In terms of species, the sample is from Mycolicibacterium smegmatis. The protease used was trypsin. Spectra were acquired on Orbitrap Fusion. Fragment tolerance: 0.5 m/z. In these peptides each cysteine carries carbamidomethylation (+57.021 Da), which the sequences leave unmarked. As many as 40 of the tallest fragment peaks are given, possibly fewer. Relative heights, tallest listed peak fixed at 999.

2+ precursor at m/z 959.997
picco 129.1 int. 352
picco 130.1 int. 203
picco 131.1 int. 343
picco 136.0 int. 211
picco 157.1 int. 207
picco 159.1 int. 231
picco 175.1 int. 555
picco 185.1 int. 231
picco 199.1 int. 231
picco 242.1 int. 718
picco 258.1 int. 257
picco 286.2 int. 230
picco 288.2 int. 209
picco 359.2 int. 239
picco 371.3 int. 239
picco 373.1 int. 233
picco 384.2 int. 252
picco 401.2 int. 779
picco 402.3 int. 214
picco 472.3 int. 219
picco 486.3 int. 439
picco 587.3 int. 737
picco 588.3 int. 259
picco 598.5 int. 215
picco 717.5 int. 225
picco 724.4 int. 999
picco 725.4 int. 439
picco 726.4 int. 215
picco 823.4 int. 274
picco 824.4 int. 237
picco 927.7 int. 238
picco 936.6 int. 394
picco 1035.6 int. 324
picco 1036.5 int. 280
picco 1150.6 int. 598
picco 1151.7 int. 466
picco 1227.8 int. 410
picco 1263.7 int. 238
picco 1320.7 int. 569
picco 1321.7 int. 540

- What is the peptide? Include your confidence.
  LQEDLGLDVLVHGEPER
Confidence: confident, 99%

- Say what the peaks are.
  724.4: y6, 401.2: y3, 587.3: y5, 242.1: b2, 1150.6: y10, 1320.7: y12, 175.1: y1, 1321.7: y12 13C, 1151.7: y10 13C, 486.3: b4, 725.4: y6 13C, 936.6: y8, 1035.6: y9, 823.4: y7, 588.3: y5 13C, 384.2: y3-NH3, 371.3: b3, 1263.7: y11, 286.2: y2-H2O, 717.5: y13++, 402.3: y3 13C, 157.1: y1-H2O

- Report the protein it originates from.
  5-methyltetrahydropteroyltriglutamate--homocysteine methyltransferase (metE, A0R6Q9), residues 488 to 504.

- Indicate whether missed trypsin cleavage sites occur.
  None.

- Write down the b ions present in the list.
  b2, b3 and b4.

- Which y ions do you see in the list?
  y1, y3, y5, y6, y7, y8, y9, y10, y11, y12 and y13.